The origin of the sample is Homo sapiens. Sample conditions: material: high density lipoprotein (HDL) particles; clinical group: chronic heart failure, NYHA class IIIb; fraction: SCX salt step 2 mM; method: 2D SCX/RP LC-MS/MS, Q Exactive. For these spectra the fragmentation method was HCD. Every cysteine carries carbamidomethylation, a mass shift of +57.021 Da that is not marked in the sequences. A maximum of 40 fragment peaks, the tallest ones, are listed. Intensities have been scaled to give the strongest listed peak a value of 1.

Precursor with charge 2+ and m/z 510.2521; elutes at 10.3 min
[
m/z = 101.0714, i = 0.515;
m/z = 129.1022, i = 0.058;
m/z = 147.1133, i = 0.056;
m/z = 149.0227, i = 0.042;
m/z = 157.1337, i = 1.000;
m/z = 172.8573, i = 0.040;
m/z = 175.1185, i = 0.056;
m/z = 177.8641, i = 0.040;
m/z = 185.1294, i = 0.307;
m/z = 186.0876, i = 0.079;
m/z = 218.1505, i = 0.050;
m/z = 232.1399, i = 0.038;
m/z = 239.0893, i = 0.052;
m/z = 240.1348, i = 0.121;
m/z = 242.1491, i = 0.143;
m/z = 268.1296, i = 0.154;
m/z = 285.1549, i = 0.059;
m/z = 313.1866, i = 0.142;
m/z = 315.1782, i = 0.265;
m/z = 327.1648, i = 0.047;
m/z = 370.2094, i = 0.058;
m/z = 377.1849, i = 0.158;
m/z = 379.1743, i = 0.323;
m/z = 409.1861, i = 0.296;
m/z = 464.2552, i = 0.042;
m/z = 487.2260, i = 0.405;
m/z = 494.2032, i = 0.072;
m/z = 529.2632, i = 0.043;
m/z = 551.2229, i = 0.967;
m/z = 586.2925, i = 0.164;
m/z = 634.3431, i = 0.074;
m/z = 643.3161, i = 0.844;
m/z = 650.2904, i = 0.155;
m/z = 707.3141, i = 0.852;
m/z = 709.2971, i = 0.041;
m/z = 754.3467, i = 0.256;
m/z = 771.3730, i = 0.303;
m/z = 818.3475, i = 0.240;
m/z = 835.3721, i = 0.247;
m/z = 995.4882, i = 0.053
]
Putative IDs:
#1 ALQGVGDM(ox)GR, probability 99%
Mass error: +3.0 ppm
Protein match: Serum amyloid A-4 protein (SAA4, P35542)
Protein positions: 28-37
Precursor neutral mass: 1018.490 Da
Order taken from the database: A1-L2
Fragment assignments:
ion	m/z
imm. Q	101.07
a2	157.13
y1	175.12
b2	185.13
int QG	186.09
y2	232.14
int LQ	242.15
int QGV	285.15
b3	313.19
y3-CH4SO	315.18
b4	370.21
y3	379.17
y8-H2O^2	409.19
y5-CH4SO	487.23
y4	494.20
y5	551.22
y6-CH4SO	586.29
y7-CH4SO	643.32
y6	650.29
y7	707.31
y8-CH4SO	771.37
y8-NH3	818.35
y8	835.37